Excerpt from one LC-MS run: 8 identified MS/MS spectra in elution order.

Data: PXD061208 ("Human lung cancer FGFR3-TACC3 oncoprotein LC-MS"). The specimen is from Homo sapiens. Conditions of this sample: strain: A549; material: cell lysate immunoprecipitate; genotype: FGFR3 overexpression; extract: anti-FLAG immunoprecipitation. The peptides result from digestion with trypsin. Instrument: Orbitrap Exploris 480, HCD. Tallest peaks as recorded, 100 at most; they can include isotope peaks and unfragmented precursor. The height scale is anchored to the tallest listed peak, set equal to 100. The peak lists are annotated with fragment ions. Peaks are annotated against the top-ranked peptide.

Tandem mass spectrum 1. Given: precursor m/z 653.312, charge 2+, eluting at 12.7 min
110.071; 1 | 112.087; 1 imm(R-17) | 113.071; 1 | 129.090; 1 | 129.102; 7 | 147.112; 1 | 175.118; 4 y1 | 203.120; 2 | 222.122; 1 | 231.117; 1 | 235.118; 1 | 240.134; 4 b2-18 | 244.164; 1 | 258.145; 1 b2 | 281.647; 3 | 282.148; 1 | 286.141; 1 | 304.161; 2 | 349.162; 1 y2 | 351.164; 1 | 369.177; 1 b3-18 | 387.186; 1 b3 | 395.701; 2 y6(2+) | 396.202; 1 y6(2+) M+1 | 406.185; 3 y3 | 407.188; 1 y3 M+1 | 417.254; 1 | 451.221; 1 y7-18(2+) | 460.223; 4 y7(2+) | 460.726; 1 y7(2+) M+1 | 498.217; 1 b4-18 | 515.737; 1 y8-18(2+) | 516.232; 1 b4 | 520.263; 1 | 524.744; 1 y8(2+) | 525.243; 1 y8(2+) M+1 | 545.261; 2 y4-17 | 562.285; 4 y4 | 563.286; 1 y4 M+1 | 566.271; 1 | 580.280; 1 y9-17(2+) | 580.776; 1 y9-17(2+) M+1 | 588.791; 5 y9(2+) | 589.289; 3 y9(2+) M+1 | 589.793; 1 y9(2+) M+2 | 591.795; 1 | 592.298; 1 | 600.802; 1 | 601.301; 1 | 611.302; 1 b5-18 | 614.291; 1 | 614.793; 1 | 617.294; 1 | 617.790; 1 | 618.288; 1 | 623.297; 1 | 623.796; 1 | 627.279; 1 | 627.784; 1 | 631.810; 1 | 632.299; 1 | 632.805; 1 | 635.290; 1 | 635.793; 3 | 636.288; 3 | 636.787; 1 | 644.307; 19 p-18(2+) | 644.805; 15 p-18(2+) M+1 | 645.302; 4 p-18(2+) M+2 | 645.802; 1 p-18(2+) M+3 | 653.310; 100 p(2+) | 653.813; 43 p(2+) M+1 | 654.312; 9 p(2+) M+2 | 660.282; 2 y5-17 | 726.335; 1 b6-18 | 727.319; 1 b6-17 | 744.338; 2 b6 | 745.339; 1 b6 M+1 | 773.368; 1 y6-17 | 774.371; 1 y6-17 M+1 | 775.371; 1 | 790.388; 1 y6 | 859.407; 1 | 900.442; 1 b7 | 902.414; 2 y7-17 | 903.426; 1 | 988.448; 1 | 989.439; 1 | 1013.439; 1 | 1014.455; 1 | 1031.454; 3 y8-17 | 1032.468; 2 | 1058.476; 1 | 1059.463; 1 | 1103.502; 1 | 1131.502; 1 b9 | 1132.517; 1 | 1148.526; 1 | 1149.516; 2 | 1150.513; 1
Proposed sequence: EKEELDRGC[+71.0371]R - 90%
Neutral mass: 1304.609 Da

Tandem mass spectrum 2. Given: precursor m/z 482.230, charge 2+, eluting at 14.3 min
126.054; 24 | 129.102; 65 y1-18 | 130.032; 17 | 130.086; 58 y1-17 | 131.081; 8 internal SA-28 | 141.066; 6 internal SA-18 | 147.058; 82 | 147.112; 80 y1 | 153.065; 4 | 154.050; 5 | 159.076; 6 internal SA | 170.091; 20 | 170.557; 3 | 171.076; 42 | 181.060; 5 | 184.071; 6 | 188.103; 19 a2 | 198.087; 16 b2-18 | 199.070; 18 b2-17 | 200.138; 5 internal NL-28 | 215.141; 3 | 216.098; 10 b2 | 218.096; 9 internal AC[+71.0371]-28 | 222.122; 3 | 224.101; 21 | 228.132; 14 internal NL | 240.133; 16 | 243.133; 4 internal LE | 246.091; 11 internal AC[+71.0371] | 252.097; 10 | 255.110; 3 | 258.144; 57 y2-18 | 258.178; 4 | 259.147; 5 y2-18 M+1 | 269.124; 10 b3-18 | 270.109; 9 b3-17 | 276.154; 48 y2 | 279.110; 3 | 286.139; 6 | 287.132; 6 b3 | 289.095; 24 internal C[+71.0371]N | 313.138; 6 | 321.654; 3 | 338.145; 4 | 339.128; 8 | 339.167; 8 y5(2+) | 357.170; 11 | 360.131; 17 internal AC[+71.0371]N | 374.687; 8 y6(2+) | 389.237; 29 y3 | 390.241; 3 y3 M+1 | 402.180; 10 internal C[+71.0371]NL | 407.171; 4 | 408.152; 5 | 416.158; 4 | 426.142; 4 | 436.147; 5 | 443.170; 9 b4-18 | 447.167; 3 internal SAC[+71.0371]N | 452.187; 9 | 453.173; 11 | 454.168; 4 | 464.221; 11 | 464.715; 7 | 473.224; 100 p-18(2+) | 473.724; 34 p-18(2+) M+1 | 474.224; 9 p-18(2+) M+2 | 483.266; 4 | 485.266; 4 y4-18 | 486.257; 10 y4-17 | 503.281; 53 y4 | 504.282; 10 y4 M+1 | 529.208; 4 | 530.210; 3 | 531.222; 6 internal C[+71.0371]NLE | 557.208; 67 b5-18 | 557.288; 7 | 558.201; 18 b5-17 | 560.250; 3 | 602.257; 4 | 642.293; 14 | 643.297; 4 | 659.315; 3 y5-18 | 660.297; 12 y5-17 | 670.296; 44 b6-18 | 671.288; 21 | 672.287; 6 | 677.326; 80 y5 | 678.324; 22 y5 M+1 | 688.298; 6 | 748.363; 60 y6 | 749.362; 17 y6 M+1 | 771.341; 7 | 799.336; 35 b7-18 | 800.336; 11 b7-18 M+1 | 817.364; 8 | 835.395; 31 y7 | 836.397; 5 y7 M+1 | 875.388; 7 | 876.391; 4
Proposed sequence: QSAC[+71.0371]NLEK - 90%
Neutral mass: 962.445 Da

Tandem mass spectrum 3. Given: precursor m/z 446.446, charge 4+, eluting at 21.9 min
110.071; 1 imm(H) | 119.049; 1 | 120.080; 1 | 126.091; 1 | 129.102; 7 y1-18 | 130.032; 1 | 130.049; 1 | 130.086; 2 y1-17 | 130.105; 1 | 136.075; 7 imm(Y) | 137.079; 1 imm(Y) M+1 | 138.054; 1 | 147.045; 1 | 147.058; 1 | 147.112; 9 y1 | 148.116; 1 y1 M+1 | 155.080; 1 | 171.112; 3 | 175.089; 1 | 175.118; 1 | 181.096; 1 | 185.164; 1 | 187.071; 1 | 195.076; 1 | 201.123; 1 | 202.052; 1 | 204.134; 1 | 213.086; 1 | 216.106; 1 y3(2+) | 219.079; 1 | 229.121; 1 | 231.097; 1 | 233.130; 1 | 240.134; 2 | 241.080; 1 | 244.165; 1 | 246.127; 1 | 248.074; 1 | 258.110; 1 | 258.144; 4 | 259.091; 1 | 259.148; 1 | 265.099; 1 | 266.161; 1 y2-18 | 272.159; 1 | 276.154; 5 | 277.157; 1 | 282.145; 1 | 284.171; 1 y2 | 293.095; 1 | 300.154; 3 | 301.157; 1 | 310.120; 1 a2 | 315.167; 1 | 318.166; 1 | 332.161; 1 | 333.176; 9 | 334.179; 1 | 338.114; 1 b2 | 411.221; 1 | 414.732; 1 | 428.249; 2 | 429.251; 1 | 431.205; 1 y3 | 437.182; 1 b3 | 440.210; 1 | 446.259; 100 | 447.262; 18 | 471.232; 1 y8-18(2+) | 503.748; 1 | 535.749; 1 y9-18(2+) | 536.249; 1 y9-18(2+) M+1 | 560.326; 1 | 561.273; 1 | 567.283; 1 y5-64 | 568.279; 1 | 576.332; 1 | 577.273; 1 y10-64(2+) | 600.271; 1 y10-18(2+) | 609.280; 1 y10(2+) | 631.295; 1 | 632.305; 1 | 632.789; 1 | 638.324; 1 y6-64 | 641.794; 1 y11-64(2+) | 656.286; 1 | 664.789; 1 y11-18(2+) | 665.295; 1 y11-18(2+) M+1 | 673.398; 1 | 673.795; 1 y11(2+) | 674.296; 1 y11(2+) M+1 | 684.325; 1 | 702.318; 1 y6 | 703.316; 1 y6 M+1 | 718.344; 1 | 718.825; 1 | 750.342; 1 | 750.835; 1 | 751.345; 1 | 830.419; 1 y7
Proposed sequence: YC[+71.0371]VEEEEKAAEM[+15.9949]HK - 90%
Neutral mass: 1781.755 Da

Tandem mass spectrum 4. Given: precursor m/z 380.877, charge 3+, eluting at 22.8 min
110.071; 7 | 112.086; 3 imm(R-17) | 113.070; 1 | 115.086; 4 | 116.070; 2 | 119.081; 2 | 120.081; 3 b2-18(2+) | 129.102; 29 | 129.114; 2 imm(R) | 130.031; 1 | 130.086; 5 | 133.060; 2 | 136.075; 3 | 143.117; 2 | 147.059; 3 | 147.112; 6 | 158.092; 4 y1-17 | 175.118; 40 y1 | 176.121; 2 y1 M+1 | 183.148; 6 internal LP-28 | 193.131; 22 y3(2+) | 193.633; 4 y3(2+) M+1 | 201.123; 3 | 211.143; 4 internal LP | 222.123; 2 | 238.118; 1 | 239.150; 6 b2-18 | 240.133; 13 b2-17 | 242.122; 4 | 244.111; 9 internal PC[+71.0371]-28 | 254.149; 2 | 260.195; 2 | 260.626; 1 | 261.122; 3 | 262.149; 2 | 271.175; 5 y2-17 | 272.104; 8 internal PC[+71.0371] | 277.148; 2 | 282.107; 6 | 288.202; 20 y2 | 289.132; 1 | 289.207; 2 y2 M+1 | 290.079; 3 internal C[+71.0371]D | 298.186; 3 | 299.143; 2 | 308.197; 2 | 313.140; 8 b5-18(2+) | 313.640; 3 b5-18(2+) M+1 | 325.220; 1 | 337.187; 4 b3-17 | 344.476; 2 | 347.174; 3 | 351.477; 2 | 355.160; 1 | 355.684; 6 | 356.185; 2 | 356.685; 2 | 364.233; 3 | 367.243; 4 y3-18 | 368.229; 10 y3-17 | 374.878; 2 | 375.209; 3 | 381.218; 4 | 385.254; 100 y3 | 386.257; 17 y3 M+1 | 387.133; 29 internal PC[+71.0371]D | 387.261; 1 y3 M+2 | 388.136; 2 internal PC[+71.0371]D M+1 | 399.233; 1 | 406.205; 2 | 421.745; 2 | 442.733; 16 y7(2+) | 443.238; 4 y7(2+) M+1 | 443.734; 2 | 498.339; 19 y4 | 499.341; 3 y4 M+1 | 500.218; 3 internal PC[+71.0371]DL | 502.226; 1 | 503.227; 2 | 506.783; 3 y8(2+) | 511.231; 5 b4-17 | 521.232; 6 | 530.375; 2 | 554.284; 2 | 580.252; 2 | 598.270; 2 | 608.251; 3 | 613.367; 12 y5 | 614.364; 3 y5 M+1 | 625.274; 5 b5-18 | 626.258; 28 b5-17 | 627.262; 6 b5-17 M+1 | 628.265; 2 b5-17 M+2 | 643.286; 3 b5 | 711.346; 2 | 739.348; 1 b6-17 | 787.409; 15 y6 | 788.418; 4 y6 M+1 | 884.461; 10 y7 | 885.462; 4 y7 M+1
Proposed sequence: QKPC[+71.0371]DLPLR - 90%
Neutral mass: 1139.609 Da

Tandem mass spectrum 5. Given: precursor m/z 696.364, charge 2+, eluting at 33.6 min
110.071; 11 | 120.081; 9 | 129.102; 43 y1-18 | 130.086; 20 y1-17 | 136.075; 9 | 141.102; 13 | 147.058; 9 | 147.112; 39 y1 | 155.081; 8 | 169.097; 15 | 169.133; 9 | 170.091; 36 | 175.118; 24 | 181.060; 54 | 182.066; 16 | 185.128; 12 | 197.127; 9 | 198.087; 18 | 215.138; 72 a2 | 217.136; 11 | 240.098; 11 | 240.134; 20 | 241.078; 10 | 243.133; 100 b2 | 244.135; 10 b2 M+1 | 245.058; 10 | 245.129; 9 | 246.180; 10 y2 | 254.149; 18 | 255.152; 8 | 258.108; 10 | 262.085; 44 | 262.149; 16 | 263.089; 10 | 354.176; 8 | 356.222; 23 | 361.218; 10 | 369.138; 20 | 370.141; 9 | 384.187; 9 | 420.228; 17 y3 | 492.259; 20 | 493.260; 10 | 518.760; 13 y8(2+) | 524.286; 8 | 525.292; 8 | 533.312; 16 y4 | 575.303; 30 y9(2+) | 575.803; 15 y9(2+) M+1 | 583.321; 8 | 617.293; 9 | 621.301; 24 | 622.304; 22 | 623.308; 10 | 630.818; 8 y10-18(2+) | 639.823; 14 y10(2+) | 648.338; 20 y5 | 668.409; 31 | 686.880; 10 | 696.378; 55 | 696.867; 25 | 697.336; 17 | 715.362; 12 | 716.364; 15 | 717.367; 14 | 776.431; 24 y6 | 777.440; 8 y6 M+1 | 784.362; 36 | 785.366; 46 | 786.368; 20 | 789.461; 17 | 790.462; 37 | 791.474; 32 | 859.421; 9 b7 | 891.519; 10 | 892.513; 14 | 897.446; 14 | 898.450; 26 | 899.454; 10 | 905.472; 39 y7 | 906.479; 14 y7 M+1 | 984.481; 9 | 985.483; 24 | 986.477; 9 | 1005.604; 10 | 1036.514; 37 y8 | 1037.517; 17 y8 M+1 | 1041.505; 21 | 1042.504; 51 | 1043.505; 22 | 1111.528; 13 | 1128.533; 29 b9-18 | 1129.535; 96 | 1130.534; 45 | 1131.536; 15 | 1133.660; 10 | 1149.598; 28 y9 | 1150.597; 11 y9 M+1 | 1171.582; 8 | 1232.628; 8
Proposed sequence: LELMEKDLC[+71.0371]VK - 90%
Neutral mass: 1390.713 Da

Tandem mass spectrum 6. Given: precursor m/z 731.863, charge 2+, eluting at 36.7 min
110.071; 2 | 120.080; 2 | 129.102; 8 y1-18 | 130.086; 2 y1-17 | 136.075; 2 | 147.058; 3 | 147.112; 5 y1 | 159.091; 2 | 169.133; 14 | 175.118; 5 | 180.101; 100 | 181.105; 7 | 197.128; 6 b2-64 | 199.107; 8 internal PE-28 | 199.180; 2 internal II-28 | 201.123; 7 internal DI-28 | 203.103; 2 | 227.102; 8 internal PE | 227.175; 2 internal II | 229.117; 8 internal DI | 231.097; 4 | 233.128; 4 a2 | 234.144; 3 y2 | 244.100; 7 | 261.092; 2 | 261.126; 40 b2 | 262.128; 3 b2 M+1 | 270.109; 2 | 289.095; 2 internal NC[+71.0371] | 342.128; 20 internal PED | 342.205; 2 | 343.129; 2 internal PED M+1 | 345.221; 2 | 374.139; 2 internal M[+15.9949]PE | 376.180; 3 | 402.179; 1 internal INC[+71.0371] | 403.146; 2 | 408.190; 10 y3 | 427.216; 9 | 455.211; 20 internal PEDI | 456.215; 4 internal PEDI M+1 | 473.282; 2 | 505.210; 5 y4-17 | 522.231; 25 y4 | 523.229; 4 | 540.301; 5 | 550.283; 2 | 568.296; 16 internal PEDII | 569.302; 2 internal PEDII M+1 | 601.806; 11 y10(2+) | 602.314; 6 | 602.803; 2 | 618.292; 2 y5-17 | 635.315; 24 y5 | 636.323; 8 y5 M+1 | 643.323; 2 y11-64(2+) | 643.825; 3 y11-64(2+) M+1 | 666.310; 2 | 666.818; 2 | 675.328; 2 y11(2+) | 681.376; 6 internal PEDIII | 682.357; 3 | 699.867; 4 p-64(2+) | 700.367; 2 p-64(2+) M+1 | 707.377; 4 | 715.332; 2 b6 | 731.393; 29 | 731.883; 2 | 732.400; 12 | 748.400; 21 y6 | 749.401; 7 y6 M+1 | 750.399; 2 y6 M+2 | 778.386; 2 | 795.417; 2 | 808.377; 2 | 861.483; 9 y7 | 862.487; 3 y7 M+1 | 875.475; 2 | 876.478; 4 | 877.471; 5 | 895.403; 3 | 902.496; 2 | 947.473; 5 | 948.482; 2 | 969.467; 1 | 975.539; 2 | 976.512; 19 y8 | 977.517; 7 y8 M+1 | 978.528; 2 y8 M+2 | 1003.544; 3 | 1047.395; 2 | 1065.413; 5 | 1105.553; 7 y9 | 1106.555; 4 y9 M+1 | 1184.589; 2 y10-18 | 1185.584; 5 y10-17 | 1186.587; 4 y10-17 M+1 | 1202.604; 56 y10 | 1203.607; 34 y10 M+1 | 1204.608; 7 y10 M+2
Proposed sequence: IM[+15.9949]PEDIIINC[+71.0371]SK - 90%
Neutral mass: 1461.711 Da

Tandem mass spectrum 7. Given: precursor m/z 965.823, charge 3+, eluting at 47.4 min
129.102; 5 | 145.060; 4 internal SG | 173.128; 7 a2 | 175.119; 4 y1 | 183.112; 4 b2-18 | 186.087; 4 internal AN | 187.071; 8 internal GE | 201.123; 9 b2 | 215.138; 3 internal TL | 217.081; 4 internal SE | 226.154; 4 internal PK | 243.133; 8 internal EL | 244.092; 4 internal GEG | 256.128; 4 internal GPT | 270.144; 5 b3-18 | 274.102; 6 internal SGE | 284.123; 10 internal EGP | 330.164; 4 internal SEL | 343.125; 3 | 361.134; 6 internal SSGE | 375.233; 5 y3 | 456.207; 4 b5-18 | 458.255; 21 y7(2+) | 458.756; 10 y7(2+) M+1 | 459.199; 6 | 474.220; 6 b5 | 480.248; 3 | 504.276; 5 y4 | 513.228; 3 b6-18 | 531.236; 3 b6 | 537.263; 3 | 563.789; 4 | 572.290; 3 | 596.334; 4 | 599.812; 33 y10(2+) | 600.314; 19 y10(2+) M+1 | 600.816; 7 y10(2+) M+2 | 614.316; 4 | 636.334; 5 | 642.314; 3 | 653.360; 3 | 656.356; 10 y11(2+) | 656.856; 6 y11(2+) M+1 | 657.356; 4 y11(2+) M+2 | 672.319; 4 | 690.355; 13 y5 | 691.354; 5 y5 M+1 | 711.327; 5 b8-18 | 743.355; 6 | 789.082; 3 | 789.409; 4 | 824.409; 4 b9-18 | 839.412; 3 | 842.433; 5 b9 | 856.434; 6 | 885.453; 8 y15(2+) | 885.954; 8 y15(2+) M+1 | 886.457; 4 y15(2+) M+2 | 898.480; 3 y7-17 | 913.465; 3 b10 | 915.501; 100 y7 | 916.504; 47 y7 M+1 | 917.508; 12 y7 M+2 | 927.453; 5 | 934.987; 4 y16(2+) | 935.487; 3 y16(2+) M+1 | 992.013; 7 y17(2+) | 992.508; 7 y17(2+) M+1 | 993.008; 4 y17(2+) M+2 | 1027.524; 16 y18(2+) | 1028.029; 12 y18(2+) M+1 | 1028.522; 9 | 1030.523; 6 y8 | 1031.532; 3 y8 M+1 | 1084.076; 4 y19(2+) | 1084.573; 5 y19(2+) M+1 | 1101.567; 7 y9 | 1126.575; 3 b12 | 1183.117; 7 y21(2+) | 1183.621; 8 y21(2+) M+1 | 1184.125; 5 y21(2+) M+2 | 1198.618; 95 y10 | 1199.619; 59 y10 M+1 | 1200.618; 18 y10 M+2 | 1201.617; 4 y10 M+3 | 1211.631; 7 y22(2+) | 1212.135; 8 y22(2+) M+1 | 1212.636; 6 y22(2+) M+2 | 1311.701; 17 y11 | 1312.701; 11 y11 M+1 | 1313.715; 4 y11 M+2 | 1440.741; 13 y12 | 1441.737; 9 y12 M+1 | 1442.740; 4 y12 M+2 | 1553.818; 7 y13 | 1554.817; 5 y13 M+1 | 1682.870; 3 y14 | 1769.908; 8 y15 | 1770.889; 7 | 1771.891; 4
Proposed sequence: LSSGEGPTLANVSELELPADPKWELSR - 99%
Monoisotopic mass: 2894.4662 Da
Neutral mass: 2894.447 Da

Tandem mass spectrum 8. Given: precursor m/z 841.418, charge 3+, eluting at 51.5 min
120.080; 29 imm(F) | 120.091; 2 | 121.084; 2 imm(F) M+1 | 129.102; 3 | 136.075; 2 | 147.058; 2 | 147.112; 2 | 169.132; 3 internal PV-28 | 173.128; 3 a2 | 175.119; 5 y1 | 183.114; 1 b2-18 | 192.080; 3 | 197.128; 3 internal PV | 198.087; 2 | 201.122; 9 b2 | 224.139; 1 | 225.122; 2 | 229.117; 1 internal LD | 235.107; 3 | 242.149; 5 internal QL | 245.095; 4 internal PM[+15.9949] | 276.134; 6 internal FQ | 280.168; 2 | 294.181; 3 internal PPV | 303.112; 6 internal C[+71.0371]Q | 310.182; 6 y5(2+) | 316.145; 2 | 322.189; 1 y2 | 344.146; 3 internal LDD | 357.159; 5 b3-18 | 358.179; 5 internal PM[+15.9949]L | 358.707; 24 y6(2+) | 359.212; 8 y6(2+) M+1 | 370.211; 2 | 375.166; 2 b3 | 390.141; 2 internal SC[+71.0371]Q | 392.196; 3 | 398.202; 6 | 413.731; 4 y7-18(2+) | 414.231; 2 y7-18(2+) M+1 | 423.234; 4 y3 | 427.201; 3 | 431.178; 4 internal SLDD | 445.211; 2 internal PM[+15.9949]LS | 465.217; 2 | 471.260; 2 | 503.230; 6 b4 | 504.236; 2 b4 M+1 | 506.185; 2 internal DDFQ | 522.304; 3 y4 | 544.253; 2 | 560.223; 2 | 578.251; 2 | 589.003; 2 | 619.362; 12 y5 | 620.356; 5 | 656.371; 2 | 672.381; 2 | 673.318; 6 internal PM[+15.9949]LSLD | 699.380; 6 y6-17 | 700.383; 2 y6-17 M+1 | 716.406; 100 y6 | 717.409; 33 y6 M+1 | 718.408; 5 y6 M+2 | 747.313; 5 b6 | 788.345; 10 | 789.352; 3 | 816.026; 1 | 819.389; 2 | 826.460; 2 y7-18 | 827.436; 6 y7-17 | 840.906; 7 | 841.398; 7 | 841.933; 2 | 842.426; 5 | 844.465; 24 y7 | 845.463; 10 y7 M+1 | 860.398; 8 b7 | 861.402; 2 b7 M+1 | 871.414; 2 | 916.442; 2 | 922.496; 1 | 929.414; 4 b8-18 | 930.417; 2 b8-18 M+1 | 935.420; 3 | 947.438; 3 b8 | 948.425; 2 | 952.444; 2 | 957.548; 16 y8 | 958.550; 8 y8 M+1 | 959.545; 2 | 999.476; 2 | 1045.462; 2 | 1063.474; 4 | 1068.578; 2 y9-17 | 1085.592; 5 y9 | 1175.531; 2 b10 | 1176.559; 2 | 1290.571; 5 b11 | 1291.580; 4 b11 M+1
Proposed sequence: LSC[+71.0371]QPM[+15.9949]LSLDDFQLQPPVTFR - 90%
Neutral mass: 2521.232 Da